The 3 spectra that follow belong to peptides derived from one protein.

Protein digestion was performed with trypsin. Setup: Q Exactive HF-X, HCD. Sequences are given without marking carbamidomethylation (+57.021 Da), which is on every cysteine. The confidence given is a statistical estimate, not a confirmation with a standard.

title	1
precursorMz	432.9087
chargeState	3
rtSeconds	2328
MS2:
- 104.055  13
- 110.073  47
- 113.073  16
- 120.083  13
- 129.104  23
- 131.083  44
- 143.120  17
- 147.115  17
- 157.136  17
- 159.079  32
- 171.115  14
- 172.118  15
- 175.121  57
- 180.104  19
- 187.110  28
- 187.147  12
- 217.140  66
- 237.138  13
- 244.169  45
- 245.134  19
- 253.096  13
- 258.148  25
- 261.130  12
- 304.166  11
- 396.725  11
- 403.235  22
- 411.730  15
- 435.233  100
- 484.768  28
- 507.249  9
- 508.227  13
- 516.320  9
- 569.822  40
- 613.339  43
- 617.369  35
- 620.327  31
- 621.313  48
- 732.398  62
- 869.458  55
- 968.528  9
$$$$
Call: ASGLVHDTIIDR (near certain)
Assignments:
- 110.073: H immonium
- 131.083: a2
- 143.120: internal GL-CO
- 159.079: b2
- 171.115: internal GL
- 175.121: y1
- 237.138: internal VH
- 253.096: internal HD
- 258.148: internal SGL
- 403.235: y3
- 435.233: y7++
- 484.768: y8++
- 516.320: y4
- 569.822: y10++
- 613.339: y11++
- 617.369: y5
- 732.398: y6
- 869.458: y7
- 968.528: y8

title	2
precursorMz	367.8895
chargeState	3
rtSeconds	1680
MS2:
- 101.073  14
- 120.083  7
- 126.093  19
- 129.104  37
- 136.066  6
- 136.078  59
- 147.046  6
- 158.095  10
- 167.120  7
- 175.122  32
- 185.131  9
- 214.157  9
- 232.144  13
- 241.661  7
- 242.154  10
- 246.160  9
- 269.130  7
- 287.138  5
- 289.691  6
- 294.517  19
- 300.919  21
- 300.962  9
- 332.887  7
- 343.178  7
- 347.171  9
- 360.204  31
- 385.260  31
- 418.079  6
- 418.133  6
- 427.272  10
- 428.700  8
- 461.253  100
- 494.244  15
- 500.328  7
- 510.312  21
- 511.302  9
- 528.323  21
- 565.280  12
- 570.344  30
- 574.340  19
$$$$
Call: KINATITNAR (near certain)
Assignments:
- 158.095: y1-NH3
- 175.122: y1
- 246.160: y2
- 269.130: internal NAT-H2O
- 287.138: internal NAT
- 343.178: y3-NH3
- 360.204: y3
- 427.272: b4
- 461.253: y4
- 500.328: a5
- 510.312: b5-H2O
- 528.323: b5
- 574.340: y5

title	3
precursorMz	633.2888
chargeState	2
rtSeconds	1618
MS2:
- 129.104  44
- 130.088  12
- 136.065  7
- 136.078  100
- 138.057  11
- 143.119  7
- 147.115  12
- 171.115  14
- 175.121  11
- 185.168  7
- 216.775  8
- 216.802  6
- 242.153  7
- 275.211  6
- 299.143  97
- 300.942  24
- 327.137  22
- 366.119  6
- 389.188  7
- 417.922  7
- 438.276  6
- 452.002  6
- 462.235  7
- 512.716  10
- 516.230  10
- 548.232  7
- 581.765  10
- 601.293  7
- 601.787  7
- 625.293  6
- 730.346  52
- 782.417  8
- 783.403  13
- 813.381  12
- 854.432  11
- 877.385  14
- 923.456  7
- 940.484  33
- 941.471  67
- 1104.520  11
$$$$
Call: VAAM(ox)M(ox)PDDVER (near certain)
Assignments:
- 143.119: a2
- 171.115: b2
- 175.121: y1
- 242.153: b3
- 389.188: b4
- 512.716: y8++
- 516.230: y9-CH4SO++
- 548.232: y9++
- 730.346: y6
- 813.381: y7-CH4SO
- 877.385: y7

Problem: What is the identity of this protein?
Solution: DNA-3-methyladenine glycosylase I (RAK27_14895, A0AAW9JWG4, Carnobacterium maltaromaticum).

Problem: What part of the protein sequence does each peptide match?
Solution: VAAMMPDDVER (65-75), KINATITNAR (88-97), ASGLVHDTIIDR (165-176).

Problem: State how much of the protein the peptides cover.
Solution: 33 of 176 residues covered (19%).